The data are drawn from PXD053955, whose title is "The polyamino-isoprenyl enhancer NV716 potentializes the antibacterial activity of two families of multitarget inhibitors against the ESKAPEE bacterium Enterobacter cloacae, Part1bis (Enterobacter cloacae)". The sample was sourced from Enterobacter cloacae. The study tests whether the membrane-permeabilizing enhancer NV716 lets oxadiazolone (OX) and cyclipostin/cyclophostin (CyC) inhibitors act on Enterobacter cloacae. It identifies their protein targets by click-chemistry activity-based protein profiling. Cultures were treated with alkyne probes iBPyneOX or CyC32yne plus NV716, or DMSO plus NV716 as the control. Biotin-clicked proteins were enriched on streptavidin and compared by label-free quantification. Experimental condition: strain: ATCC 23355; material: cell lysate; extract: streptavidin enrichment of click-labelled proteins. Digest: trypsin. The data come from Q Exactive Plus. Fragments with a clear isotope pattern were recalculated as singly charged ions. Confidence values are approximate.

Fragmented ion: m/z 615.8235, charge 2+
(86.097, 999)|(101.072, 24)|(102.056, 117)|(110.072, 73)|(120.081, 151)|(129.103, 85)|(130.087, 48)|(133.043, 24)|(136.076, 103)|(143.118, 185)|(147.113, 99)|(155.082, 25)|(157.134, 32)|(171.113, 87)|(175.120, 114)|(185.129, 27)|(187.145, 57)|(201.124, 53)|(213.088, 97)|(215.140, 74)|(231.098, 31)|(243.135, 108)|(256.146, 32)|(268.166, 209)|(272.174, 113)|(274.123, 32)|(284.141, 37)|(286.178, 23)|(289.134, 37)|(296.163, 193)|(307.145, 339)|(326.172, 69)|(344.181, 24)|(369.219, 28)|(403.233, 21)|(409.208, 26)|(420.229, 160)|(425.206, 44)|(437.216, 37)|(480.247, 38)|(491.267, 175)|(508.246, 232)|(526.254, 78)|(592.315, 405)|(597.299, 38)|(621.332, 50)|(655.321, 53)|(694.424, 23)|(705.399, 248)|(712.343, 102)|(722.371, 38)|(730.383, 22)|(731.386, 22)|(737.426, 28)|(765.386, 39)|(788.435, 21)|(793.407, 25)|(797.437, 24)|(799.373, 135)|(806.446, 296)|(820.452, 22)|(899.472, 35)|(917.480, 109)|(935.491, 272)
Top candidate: (pyro)-QAIETLTALC(cam)K
Estimated confidence: confident
Monoisotopic mass: 1229.6326 Da
Explained intensity: 75%
Bond coverage: 8 of 10
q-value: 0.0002
Protein's organism: Enterobacter cloacae
Measured neutral mass: 1229.632 Da
Fragment ions:
147.113 → y1
307.145 → y2
420.229 → y3
491.267 → y4
592.315 → y5
705.399 → y6
806.446 → y7
935.491 → y8
296.163 → b3
425.206 → b4
526.254 → b5
129.103 → y1-H2O
130.087 → y1-NH3
289.134 → y2-H2O
788.435 → y7-H2O
917.480 → y8-H2O
508.246 → b5-H2O
621.332 → b6-H2O
722.371 → b7-H2O
793.407 → b8-H2O
155.082 → a2
268.166 → a3
157.134 → int(AI-CO)
185.129 → int(AI)
187.145 → int(TL-CO)
213.088 → int(ET-H2O)
215.140 → int(TL)
231.098 → int(ET)
243.135 → int(IE)
274.123 → int(LC(cam))
286.178 → int(LTA)
326.172 → int(IET-H2O)
344.181 → int(IET)
86.097 → immonium L/I
101.072 → immonium Q
102.056 → immonium E
133.043 → immonium C(cam)